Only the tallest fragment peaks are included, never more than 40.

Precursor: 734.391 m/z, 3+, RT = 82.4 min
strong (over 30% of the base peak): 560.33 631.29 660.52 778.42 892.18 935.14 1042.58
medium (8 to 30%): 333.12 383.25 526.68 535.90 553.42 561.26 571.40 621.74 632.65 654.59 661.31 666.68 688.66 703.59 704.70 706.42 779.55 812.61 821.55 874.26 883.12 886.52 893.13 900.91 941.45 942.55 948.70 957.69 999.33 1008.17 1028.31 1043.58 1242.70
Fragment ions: {"y2": 333.12, "y4": 560.33, "y5": 631.29, "y6": 778.42, "y7": 941.45, "y8": 1042.58, "y16++": 900.91, "y17++": 957.69, "y18++": 1008.17, "b9": 886.52, "b16++": 821.55, "b18++": 935.14, "b19++": 1028.31, "y16-H2O++": 892.18, "y17-H2O++": 948.70, "b4-H2O": 383.25, "b11-H2O++": 535.90, "b12-H2O++": 571.40, "b14-H2O++": 703.59, "b16-H2O++": 812.61, "y4 13C": 561.26, "y6 13C": 779.55, "y7 13C": 942.55, "y8 13C": 1043.58}
Peptide: VSTIDGTVITTATYFANLWK (secure)
PTMs: none
Explained intensity: 65%
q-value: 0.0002
Measured neutral mass: 2200.151 Da

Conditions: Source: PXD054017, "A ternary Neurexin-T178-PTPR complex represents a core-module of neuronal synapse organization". Organisms in this study: Mus musculus and Rattus norvegicus. Experimental condition: material: brain membrane fraction; treatment: affinity purification with anti-NRX1-3; method: Orbitrap Elite, CID top10. The peptides come from proteins digested with trypsin. The experiment used CID for fragmentation. Fragment masses are of low resolution, good to about 0.5 m/z.